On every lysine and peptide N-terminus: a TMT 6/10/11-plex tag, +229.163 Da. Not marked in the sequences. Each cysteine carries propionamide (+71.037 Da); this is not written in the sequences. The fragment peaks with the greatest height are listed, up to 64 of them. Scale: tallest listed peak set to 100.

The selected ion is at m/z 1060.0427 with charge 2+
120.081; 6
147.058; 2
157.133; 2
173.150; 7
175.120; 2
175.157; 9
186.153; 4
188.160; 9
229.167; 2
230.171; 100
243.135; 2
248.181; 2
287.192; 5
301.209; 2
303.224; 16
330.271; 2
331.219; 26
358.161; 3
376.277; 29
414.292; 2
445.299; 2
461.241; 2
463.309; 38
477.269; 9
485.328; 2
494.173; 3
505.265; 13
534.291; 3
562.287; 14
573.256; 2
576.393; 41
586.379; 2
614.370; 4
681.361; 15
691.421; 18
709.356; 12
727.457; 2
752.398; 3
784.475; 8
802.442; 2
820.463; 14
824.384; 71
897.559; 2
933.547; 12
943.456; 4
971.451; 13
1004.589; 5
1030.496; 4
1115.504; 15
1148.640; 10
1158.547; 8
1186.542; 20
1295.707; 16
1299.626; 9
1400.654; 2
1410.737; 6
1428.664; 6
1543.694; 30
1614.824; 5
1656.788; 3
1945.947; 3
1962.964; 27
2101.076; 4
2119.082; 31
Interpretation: TCGFDFSGALEDISK
Posterior probability: 0.99
Could also be: none in contention
Modifications: only the fixed ones; Elemental formula: C88[13C]8H149N19[15N]2O30S; Monoisotopic mass: 2118.0709 Da; Mass error: -0.0 ppm; Matched intensity: 85%; Cleavages seen: 13 of 14; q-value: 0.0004; Protein's organism: Mus musculus
Ion assignments:
120.081; 6 immonium F
147.058; 2 n/a
157.133; 2 n/a
173.150; 7 n/a
175.120; 2 n/a
175.157; 9 n/a
186.153; 4 n/a
188.160; 9 n/a
229.167; 2 n/a
230.171; 100 whole tag
243.135; 2 int(LE)
248.181; 2 n/a
287.192; 5 n/a
301.209; 2 n/a
303.224; 16 a(1)
330.271; 2 n/a
331.219; 26 b(1)
358.161; 3 int(LED)
376.277; 29 y(1)
414.292; 2 n/a
445.299; 2 y(2)-H2O
461.241; 2 n/a
463.309; 38 y(2)
477.269; 9 a(2)
485.328; 2 n/a
494.173; 3 int(CGFD)
505.265; 13 b(2)
534.291; 3 a(3)
562.287; 14 b(3)
573.256; 2 n/a
576.393; 41 y(3)
586.379; 2 n/a
614.370; 4 n/a
681.361; 15 a(4)
691.421; 18 y(4)
709.356; 12 b(4)
727.457; 2 n/a
752.398; 3 n/a
784.475; 8 n/a
802.442; 2 n/a
820.463; 14 y(5)
824.384; 71 b(5)
897.559; 2 n/a
933.547; 12 y(6)
943.456; 4 a(6)
971.451; 13 b(6)
1004.589; 5 y(7)
1030.496; 4 n/a
1115.504; 15 b(8)
1148.640; 10 y(9)
1158.547; 8 a(9)
1186.542; 20 b(9)
1295.707; 16 y(10)
1299.626; 9 b(10)
1400.654; 2 n/a
1410.737; 6 y(11)
1428.664; 6 b(11)
1543.694; 30 b(12)
1614.824; 5 y(13)
1656.788; 3 b(13)
1945.947; 3 n/a
1962.964; 27 n/a
2101.076; 4 n/a
2119.082; 31 parent

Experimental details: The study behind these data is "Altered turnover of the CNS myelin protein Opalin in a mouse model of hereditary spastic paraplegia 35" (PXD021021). Species of origin: Mus musculus. Sample conditions: material: brain myelin; mixed conditions: wild type and FA2H knockout at 6, 13 and 17 months. Digestion of the proteins employed trypsin. MS used: LTQ Orbitrap Velos. Charge deconvolution was applied to those fragments whose charge was readable.